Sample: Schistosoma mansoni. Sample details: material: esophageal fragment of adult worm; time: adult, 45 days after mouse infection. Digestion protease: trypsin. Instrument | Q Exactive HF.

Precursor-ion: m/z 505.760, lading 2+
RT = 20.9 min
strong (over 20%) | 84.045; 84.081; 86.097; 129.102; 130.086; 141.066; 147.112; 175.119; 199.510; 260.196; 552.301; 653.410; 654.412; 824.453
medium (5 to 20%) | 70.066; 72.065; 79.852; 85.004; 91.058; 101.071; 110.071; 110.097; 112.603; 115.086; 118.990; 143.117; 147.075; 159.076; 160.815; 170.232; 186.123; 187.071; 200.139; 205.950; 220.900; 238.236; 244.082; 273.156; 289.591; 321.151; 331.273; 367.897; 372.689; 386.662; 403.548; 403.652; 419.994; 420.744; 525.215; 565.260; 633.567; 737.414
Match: ADSGKYELK (confidence 0.99)
Modifications: none; Molecular formula: C44H71N11O16; Explained intensity: 44%; Bonds covered: 5 of 8; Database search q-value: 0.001; Neutral mass: 1009.505 Da
Labelled peaks:
84.05	imm. E-H2O
84.08	imm. K-NH3
86.10	imm. L/I
129.10	y1-H2O
130.09	y1-NH3
147.11	y1
159.08	a2
187.07	b2
260.20	y2
273.16	internal SGK
552.30	y4
737.41	y6
824.45	y7